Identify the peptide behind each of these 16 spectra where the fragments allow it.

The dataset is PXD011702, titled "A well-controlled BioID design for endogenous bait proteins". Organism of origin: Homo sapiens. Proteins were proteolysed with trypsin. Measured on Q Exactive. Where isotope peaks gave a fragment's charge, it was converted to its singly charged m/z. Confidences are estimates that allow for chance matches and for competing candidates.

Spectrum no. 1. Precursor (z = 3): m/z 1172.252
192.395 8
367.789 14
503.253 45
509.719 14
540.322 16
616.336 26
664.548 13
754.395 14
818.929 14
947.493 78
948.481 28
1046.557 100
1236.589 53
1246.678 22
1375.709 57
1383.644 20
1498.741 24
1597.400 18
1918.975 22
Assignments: 503.25 y4, 616.34 y5, 947.49 y8, 1046.56 y9, 1236.59 b12, 1246.68 y11, 1375.71 y12, 1383.64 b13
Suggested sequence: IHQTEGDGDVLAFLTGQEEVETVVSMLIEQAR [good, 90%]
Formula: C151H244N40O54S; Cleavages seen: 8 of 31

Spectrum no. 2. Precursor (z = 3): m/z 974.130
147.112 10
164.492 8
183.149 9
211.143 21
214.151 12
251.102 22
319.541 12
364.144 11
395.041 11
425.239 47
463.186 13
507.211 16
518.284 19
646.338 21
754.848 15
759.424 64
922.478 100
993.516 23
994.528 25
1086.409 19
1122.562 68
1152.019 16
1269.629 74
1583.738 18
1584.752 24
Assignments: 147.11 y1, 183.15 internal PI-CO, 211.14 internal PI, 251.10 internal SY, 425.24 internal PIVD, 518.28 y4, 646.34 y5, 759.42 y6, 922.48 y7, 993.52 y8, 994.53 y8 iso1, 1122.56 y9, 1269.63 y10, 1583.74 y13, 1584.75 y13 iso1
Suggested sequence: EESYQPIVDYIDAQFEAYLQEELK [good, 90%]
Formula: C133H194N28O46; Cleavages seen: 9 of 23

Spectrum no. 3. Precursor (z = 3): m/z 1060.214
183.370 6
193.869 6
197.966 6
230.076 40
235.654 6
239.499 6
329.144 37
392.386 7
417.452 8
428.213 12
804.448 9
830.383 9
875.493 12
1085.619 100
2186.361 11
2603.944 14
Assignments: 230.08 b2, 235.65 y4-NH3²⁺, 329.14 b3, 428.21 b4, 804.45 y7, 875.49 y8, 1085.62 y10
Suggested sequence: DNVVIVYELLEEMLDNGFPLATESNILK [tentative, 60%]; else another sequence or form [tentative, 40%]

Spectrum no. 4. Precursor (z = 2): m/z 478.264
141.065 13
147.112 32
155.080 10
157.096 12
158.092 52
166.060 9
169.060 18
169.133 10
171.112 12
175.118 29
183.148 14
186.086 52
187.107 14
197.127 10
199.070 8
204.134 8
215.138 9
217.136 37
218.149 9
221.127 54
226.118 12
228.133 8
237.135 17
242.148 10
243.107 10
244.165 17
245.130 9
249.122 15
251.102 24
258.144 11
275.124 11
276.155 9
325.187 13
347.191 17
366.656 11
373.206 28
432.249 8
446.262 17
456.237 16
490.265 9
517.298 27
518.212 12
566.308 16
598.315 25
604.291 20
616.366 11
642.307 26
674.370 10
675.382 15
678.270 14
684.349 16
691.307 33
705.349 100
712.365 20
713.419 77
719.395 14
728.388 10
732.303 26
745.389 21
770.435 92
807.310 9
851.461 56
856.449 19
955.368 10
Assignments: 147.11 y1, 158.09 a2, 169.06 b2-NH3, 186.09 b2, 226.12 internal AGP, 242.15 internal AVA, 243.11 b3, 258.14 y2-H2O, 276.16 y2, 325.19 internal AGPV, 347.19 y3, 446.26 y4, 517.30 y5, 616.37 y6, 713.42 y7, 770.44 y8
Suggested sequence: NAGPVAVAEK [firm, 99%]
Formula: C41H70N12O14; Cleavages seen: 8 of 9

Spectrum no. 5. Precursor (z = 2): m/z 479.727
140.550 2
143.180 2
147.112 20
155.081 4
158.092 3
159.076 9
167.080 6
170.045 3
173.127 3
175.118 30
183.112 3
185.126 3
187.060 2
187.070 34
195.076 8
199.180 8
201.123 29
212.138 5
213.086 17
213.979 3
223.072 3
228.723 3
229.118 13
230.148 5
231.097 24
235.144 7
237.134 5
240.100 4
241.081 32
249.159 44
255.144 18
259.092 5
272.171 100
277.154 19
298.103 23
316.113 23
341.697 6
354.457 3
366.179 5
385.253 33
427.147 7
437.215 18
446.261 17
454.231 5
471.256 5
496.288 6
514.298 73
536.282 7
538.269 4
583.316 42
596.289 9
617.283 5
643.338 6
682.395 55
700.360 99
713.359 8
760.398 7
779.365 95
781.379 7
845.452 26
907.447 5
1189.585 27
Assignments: 158.09 y1-NH3, 159.08 internal EG-CO, 175.12 y1, 187.07 internal EG, 231.10 a2, 241.08 b2-H2O, 255.14 y2-NH3, 259.09 b2, 272.17 y2, 298.10 b3-H2O, 316.11 b3, 385.25 y3, 427.15 b4-H2O, 496.29 y4-H2O, 514.30 y4, 643.34 y5, 700.36 y6
Suggested sequence: EEGEEIPR [firm, 99%]
Formula: C39H63N11O17; Cleavages seen: 6 of 7

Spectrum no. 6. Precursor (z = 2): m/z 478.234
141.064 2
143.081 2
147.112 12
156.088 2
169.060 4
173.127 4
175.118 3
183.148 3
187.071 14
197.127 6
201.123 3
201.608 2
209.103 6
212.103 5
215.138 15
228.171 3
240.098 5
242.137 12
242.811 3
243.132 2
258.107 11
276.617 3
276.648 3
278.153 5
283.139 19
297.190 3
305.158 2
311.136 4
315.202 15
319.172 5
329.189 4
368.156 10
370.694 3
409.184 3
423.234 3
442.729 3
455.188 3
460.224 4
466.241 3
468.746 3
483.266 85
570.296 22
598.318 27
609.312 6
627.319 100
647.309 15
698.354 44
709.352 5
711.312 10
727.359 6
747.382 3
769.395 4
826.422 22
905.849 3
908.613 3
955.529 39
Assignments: 143.08 internal AA, 169.06 b2-H2O, 175.12 y1, 187.07 b2, 212.10 internal PGG, 240.10 b3-H2O, 242.14 y5²⁺, 258.11 b3, 276.65 y6-H2O²⁺, 305.16 y7-H2O²⁺, 311.14 b4-H2O, 329.19 y3, 368.16 b5-H2O, 455.19 b6-H2O, 466.24 y5-NH3, 483.27 y5, 570.30 y6, 609.31 y7-H2O, 627.32 y7, 698.35 y8, 769.40 y9, 826.42 y10
Suggested sequence: EGAAGSPGGPR [firm, 99%]
Formula: C38H62N14O15; Cleavages seen: 8 of 10

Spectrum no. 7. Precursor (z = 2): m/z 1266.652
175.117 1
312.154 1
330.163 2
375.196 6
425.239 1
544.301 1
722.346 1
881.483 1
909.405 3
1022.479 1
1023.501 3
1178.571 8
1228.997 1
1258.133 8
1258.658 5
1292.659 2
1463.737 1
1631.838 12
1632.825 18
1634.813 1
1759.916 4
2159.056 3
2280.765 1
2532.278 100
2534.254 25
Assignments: 175.12 y1, 312.15 b3-H2O, 330.16 b3, 375.20 y3, 425.24 b4-H2O, 909.41 y8, 1022.48 y9, 1178.57 y11, 1258.13 precursor-NH3²⁺, 1463.74 y14, 1631.84 y16, 1759.92 y17, 2532.28 precursor
Suggested sequence: DITLTNDKPATAIGVIGNFTDAER [good, 90%]
Formula: C109H178N30O39; Cleavages seen: 9 of 23

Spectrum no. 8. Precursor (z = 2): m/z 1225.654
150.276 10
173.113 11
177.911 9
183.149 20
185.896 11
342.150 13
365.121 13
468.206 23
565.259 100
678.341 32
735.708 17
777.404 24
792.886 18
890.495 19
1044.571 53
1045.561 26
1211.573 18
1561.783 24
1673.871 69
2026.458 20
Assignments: 468.21 b4, 565.26 b5, 678.34 b6, 777.40 b7, 890.50 b8, 1044.57 y9, 1673.87 y15
Suggested sequence: [Gln->pyro-Glu]-QLQDPLVIMTGNIPTWLTELGK [good, 90%]
Formula: C112H180N26O33S; Cleavages seen: 6 of 21

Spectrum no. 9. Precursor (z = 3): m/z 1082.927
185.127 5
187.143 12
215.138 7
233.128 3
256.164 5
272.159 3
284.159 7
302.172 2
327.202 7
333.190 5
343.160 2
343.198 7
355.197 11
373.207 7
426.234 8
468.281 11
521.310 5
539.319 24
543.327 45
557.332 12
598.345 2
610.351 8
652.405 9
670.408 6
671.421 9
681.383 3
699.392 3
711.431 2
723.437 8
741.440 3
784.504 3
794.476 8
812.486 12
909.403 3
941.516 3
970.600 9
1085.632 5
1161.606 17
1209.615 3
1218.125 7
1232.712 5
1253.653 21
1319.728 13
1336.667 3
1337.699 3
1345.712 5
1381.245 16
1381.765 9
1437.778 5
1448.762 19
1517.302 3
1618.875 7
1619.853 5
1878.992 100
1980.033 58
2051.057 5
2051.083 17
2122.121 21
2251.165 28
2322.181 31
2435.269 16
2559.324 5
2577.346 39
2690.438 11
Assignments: 185.13 internal AL, 187.14 a2, 215.14 b2, 256.16 internal ALA, 272.16 internal ISA, 284.16 b3-H2O, 302.17 b3, 327.20 internal AIAA, 333.19 y2, 343.16 internal AEAA, 343.20 internal SALA, 355.20 b4-H2O, 373.21 b4, 468.28 b5-H2O, 539.32 b6-H2O, 543.33 y4, 557.33 b6, 652.41 b7-H2O, 670.41 b7, 671.42 y5, 723.44 b8-H2O, 741.44 b8, 784.50 y6, 794.48 b9-H2O, 812.49 b9, 970.60 y8, 1085.63 y9, 1161.61 y21²⁺, 1209.62 y22-NH3²⁺, 1218.13 y22²⁺, 1232.71 y10, 1253.65 y23²⁺, 1319.73 y11, 1345.71 y25²⁺, 1381.25 y26²⁺, 1437.78 y27²⁺, 1448.76 y12, 1618.88 y14, 1878.99 y16, 1980.03 y17, 2051.08 y18, 2122.12 y19, 2251.17 y20, 2322.18 y21, 2435.27 y22, 2559.32 y24-H2O, 2577.35 y24, 2690.44 y25
Suggested sequence: TISALAIAALAEAATPYGIESFDSVLKPLWK [firm, 99%]
Formula: C152H240N34O44; Cleavages seen: 24 of 30

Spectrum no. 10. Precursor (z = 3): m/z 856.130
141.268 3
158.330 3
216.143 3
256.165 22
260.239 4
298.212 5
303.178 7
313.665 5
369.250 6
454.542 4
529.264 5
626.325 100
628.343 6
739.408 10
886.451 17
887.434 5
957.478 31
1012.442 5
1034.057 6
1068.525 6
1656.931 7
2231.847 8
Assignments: 256.17 b3, 298.21 internal ALI, 303.18 y2, 313.67 y5²⁺, 369.25 b4, 529.26 y4, 626.33 y5, 628.34 b6, 739.41 y6, 886.45 y7, 957.48 y8, 1034.06 y18²⁺
Suggested sequence: AALIMQVLQLTADQIAM[Oxidation]LPPEQR [good, 90%]
Formula: C112H192N30O34S2; Cleavages seen: 10 of 22

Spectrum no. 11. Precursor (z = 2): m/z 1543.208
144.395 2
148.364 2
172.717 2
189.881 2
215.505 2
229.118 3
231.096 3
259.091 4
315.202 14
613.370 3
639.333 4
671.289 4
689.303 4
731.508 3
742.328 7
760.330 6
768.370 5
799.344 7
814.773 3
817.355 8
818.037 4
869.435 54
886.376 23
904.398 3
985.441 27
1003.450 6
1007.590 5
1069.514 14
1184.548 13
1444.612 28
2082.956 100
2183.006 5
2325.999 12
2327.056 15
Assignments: 229.12 internal EV, 231.10 b2, 259.09 internal EE, 315.20 y3, 639.33 internal PAEELV, 671.29 b6-H2O, 689.30 b6, 742.33 b7-H2O, 760.33 b7, 799.34 b8-H2O, 817.36 b8, 869.44 y8, 886.38 b9-H2O, 904.40 b9, 985.44 b10-H2O, 1003.45 b10, 1069.51 y10, 1184.55 y11, 1444.61 y13, 2082.96 y19
Suggested sequence: TEVEETAGSVPAEELVEMDAEPQEAEPAK [good, 90%]
Formula: C129H205N31O54S; Cleavages seen: 11 of 28

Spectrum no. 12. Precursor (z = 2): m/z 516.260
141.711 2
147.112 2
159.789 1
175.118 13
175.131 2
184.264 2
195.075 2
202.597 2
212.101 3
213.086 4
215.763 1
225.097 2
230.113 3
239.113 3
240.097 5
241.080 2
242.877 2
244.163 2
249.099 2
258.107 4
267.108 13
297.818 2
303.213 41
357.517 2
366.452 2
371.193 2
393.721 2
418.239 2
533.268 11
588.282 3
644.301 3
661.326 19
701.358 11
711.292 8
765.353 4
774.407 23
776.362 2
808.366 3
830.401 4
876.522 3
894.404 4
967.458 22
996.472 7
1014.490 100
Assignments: 175.12 y1, 230.11 a2, 240.10 b2-H2O, 241.08 b2-NH3, 258.11 b2, 303.21 y2, 371.19 b3, 418.24 y3, 533.27 y4, 644.30 y5-NH3, 661.33 y5, 711.29 b6-H2O, 774.41 y6
Suggested sequence: QELQDDKR [firm, 99%]
Formula: C41H70N14O17; Cleavages seen: 6 of 7

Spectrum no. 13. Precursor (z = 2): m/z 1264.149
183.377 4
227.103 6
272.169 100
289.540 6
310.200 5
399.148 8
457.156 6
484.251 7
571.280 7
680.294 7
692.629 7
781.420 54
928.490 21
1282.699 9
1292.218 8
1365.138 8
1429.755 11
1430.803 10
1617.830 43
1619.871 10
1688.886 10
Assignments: 227.10 internal PE, 272.17 y2, 399.15 internal GPED, 457.16 internal PEDD, 484.25 y4, 571.28 y5, 781.42 y7, 928.49 y8, 1282.70 y11, 1617.83 y14, 1688.89 y15
Suggested sequence: VLGPEDDLAGMFLQIFPLSPDPR [good, 90%]
Formula: C116H179N27O34S; Cleavages seen: 8 of 22

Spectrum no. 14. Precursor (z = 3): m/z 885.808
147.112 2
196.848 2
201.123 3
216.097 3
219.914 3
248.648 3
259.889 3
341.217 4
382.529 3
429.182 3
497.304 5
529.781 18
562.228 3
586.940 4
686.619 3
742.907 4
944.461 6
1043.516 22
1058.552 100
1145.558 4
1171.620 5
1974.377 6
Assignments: 147.11 y1, 201.12 internal LS, 216.10 internal SQ, 341.22 b3, 429.18 internal PMAE, 497.30 b5, 529.78 y9²⁺, 1043.52 b10, 1058.55 y9
Suggested sequence: VLQGVNGEM[Oxidation]VLSQLLPMAEQLLEK [good, 90%]
Formula: C116H199N29O37S2; Cleavages seen: 5 of 23

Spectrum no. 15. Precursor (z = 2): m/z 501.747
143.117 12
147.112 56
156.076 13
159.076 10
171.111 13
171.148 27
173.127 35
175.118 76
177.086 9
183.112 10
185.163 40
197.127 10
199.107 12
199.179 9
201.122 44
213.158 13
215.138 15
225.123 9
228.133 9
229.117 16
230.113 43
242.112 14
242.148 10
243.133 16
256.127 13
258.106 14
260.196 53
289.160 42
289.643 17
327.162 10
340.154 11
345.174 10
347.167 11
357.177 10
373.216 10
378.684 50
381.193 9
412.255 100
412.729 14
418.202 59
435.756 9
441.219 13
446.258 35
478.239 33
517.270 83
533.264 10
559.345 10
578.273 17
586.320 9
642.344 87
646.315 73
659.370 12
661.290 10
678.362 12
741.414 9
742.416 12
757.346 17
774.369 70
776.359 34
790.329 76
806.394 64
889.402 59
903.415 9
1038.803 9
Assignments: 175.12 y1, 201.12 a2, 229.12 b2, 289.16 y3, 340.15 b3-NH3, 357.18 b3, 378.68 y7-H2O²⁺, 418.20 y4, 517.27 y5, 646.32 y6, 757.35 y7-NH3, 774.37 y7, 889.40 y8
Suggested sequence: LDQEVEGGR [firm, 99%]
Formula: C40H67N13O17; Cleavages seen: 7 of 8

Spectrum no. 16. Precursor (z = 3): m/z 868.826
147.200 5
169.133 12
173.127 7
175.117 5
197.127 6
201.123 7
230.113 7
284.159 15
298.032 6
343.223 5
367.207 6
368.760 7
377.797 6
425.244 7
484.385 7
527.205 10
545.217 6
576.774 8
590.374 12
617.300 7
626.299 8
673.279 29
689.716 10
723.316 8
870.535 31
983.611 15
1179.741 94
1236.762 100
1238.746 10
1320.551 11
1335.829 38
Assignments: 169.13 internal PV-CO, 173.13 internal SL-CO, 175.12 y1, 197.13 internal PV, 201.12 internal SL, 284.16 internal PVS, 527.21 b5-H2O, 545.22 b5, 590.37 y11²⁺, 673.28 b6, 870.54 y8, 983.61 y9, 1179.74 y11, 1236.76 y12, 1335.83 y13
Suggested sequence: EASQEQPVSLTVVGPVLDVLAALLR [good, 90%]
Formula: C116H198N30O37; Cleavages seen: 8 of 24